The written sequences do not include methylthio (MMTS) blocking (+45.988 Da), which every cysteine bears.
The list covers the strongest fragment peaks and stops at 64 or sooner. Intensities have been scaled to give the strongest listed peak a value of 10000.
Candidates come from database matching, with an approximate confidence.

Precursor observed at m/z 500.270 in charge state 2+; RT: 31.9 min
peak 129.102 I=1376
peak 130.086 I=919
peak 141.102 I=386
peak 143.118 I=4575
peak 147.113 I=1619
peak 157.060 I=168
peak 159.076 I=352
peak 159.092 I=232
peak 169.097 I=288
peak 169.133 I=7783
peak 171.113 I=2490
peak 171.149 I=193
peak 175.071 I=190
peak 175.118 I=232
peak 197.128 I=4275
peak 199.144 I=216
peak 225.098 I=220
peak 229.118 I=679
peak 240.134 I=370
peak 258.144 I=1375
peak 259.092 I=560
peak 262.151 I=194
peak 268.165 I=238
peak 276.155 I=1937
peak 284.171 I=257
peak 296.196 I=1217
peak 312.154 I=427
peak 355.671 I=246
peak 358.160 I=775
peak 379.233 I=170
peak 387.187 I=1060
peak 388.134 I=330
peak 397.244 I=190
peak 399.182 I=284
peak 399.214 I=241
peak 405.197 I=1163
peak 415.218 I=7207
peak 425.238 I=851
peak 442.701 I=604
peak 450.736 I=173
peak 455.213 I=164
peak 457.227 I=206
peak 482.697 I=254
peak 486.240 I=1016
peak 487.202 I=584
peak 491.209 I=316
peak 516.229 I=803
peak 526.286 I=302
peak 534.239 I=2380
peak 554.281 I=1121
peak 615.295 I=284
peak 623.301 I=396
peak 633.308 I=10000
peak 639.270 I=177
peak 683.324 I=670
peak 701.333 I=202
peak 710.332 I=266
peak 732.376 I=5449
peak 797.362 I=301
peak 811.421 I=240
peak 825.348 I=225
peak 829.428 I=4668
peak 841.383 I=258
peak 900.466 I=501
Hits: {"VAPVVEEEK": "99%"}
Modified residues: none | Molecular formula: C44H74N10O16 | Monoisotopic mass: 998.5284 Da | Bonds covered: 8 of 8 | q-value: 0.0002 | Source protein: Biotin carboxyl carrier protein of acetyl-CoA carboxylase (AXG93_3932s1090, A0A176VKB0) | Protein positions: 74-82 | Species: Marchantia polymorpha | Peptide ends: one end was not made by the enzyme | Stretches of unproven order: none
Annotation: 633.308 y5, 169.133 int. PV-CO, 415.218 y7++, 732.376 y6, 829.428 y7, 143.118 a2, 197.128 int. PV, 171.113 b2, 534.239 y4, 276.155 y2, 147.113 y1, 129.102 y1-H2O, 258.144 y2-H2O, 296.196 int. PVV, 405.197 y3, 554.281 int. PVVEE, 387.187 y3-H2O, 130.086 y1-NH3, 425.238 int. PVVE, 516.229 y4-H2O, 358.160 int. VEE, 229.118 int. VE, 683.324 int. PVVEEE, 487.202 int. VEEE, 259.092 int. EE, 900.466 y8, 141.102 int. AP-CO, 388.134 int. EEE, 169.097 int. AP, 615.295 y5-H2O, 811.421 y7-H2O, 268.165 b3, 199.144 int. VV, 457.227 int. VVEE, 171.149 int. VV-CO, 450.736 y8++

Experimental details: Source species: Marchantia polymorpha. Proteins were proteolysed with trypsin. Acquisition details: instrument Orbitrap Exploris 480, fragmentation HCD.